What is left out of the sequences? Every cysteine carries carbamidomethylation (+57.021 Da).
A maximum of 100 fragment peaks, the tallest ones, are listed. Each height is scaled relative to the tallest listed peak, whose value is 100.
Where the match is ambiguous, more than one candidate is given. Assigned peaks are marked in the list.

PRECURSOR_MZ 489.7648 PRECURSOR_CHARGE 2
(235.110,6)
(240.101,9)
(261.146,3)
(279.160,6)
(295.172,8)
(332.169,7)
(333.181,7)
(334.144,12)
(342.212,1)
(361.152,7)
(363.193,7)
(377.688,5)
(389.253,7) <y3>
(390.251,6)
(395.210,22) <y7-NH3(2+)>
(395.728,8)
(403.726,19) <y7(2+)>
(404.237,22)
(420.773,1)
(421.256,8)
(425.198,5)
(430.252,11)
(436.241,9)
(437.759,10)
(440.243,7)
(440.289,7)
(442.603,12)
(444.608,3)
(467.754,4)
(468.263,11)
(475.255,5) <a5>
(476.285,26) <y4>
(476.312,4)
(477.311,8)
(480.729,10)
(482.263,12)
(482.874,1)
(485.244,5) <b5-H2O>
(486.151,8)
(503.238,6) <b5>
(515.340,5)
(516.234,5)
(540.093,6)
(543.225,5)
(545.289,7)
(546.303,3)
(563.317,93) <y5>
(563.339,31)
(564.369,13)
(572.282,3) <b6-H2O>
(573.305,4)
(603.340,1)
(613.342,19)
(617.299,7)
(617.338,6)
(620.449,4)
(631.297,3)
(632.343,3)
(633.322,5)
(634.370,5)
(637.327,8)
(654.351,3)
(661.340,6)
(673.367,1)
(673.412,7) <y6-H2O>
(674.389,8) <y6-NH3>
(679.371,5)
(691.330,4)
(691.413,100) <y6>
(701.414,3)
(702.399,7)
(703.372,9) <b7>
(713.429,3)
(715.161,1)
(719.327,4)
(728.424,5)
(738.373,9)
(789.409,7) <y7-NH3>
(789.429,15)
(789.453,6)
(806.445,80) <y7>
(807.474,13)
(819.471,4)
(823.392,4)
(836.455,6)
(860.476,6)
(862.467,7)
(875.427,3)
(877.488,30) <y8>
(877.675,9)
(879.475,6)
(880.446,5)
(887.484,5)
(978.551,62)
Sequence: TADKSSLTR (prob. 99%)
Mods: none
Precursor error: +0.9 ppm
Explained intensity: 42%
Backbone bonds with an ion: 7 of 8
Order taken from the database: T8-R9

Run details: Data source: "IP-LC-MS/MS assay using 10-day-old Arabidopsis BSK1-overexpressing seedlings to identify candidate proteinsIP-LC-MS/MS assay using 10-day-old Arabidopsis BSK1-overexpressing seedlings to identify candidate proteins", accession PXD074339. Sampled organism(s): Arabidopsis thaliana. Recorded for this sample: material: seedlings; time: 10 days; extract: anti-GFP immunoprecipitation. The digestion used trypsin. Fragmentation by CID; spectra measured on timsTOF Pro.